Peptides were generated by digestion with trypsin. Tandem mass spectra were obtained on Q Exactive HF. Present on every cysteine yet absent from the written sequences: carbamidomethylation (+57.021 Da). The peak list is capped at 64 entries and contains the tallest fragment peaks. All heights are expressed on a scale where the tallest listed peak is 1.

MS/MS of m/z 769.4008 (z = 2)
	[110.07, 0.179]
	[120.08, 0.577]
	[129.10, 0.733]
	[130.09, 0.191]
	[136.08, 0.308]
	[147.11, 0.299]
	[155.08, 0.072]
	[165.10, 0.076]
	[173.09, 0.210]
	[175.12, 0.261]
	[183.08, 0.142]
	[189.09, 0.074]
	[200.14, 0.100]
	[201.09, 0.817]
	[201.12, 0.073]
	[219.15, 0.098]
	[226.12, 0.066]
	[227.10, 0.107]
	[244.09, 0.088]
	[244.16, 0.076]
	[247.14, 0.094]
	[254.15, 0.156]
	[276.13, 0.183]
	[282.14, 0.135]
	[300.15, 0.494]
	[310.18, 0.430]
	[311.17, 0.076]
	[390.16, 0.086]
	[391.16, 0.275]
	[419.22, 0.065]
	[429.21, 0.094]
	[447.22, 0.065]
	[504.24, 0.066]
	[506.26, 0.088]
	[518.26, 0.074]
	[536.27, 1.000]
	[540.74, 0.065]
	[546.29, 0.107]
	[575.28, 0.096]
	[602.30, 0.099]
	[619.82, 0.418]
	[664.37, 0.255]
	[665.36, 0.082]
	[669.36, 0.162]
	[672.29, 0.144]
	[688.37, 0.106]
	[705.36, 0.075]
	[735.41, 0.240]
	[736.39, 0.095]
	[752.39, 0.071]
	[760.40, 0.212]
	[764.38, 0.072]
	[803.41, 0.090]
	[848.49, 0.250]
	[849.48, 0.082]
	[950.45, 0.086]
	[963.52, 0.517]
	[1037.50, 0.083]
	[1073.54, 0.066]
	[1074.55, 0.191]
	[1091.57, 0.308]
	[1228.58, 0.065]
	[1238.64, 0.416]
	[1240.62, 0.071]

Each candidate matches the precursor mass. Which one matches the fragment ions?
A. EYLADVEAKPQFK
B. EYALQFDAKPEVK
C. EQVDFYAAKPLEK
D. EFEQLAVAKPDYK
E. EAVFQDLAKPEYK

EAVFQDLAKPEYK, labeled E.

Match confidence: 99%
Assignments:
120.08 → immonium F
129.10 → y1-H2O
130.09 → y1-NH3
136.08 → immonium Y
147.11 → y1
173.09 → a2
183.08 → b2-H2O
200.14 → internal-AK
201.09 → b2
219.15 → internal-VF-CO
227.10 → internal-PE
244.09 → internal-QD
247.14 → internal-VF
276.13 → internal-FQ
282.14 → b3-H2O
300.15 → b3
310.18 → y2
391.16 → internal-FQD
447.22 → b4
518.26 → y4-H2O
536.27 → y4
546.29 → y9++
575.28 → b5
619.82 → y10++
664.37 → y5
669.36 → y11++
672.29 → b6-H2O
735.41 → y6
760.40 → precursor-H2O++
848.49 → y7
963.52 → y8
1074.55 → y9-NH3
1091.57 → y9
1238.64 → y10